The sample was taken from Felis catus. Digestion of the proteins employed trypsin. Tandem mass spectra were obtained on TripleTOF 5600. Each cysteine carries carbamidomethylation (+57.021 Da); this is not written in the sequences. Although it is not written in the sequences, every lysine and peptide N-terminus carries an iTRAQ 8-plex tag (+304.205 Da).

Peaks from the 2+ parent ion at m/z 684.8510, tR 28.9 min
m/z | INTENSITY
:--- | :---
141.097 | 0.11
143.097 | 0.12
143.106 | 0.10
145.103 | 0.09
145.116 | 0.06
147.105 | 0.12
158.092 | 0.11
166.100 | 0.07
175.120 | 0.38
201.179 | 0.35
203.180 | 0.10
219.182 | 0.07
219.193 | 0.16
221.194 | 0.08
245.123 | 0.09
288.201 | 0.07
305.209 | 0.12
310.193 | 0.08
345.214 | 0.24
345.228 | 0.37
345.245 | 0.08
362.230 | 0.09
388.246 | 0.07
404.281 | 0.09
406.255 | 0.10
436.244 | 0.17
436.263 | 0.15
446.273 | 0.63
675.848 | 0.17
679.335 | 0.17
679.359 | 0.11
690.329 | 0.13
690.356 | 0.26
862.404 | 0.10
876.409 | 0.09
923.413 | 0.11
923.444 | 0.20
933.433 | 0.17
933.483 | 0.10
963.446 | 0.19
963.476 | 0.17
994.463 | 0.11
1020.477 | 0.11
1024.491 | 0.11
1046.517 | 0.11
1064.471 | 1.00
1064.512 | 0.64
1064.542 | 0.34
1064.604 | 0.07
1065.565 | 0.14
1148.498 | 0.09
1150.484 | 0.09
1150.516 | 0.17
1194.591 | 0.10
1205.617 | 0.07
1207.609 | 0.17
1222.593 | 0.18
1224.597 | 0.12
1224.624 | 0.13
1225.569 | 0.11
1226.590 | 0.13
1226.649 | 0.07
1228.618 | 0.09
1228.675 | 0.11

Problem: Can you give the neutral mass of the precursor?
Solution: The expression (m/z − 1.00728) × 2 evaluates to 1367.687 Da.

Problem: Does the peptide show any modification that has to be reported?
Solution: No.

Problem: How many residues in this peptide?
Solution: Peptide length = 10 residues.

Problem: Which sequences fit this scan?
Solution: {"MAGDMVDGLR": "99%"}

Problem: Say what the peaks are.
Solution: 175.120 is y(1), 288.201 is y(2), 345.228 is y(3), 690.356 is y(6), 862.404 is y(8), 933.433 is y(9), 679.335 is b(4), 1024.491 is b(7), 1194.591 is b(9), 158.092 is y(1)-NH3, 675.848 is precursor-H2O++, 305.209 is tag ion

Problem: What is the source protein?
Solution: Chemokine interleukin-8-like domain-containing protein (CX3CL1, A0ABI7VW58), residues 408 to 417.